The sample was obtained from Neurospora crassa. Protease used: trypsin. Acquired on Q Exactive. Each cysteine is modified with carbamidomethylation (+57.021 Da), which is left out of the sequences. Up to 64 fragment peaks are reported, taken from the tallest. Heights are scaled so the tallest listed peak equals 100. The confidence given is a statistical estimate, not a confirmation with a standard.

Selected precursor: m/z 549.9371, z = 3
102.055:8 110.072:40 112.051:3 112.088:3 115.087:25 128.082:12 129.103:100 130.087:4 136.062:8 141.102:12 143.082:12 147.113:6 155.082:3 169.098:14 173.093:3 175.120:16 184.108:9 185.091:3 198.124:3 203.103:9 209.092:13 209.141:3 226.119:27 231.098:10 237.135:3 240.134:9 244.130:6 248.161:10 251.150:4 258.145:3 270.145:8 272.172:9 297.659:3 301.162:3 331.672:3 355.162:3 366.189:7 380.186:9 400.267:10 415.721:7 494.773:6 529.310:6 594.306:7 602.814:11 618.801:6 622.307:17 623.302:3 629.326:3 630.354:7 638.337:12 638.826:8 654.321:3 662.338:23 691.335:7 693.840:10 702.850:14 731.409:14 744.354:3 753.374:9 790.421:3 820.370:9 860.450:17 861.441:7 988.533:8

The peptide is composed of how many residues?
Residue count: 15.

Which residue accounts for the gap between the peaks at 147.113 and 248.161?
A difference of 101.048 is observed; it matches threonine (T), residue mass 101.048.

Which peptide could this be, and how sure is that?
DKPATSEEKPSTETK
Reliability: 99%

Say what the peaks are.
immonium E = 102.055, y1-H2O = 129.103, y1-NH3 = 130.087, y1 = 147.113, b2-H2O = 226.119, b2 = 244.130, y2 = 248.161, y6^2 = 331.672, y11^2 = 618.801, y12^2 = 654.321, y6 = 662.338, y13-H2O^2 = 693.840, y13^2 = 702.850

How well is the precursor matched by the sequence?
Taking 549.9406 as the calculated m/z, the error equals -6.3 ppm.